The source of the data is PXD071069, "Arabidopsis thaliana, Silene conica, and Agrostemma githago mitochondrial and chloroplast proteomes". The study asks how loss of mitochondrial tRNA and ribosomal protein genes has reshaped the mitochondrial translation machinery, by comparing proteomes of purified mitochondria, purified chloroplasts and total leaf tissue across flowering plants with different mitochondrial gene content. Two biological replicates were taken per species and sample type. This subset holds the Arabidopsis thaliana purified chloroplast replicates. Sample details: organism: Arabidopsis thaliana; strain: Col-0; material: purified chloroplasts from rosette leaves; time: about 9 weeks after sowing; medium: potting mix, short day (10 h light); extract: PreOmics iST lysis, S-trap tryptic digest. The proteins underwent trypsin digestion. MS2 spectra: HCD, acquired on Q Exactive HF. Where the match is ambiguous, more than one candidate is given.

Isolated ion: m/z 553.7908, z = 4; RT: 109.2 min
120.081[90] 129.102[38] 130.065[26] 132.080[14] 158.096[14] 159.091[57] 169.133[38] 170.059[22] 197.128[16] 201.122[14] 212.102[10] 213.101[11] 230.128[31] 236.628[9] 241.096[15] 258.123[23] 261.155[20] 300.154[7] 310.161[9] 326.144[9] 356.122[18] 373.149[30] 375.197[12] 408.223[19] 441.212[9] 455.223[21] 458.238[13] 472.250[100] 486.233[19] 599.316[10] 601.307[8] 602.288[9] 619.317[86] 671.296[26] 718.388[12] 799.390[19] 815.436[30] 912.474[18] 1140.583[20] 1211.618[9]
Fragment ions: {"472.250": "y4", "120.081": "immonium F", "619.317": "y5", "159.091": "immonium W", "129.102": "y1-H2O", "169.133": "int. PV-CO", "230.128": "a2", "815.436": "y7", "373.149": "b3", "258.123": "b2", "455.223": "y4-NH3", "261.155": "y2", "408.223": "y7^2+", "486.233": "b4", "197.128": "int. PV", "458.238": "a4", "375.197": "y3", "718.388": "y6", "599.316": "b5", "212.102": "int. PN", "236.628": "y4^2+", "326.144": "int. PNN", "602.288": "y5-NH3", "310.161": "y5^2+", "300.154": "int. ADI"}
Possible sequences:
1) WADIIKPGSVNTDPVFPNNK 99%
Mods: none | Backbone bonds with an ion: 10 of 19 | Neutral mass: 2211.134 Da | Residues whose order the peaks leave open: W1-A2, K6-D13, N19-K20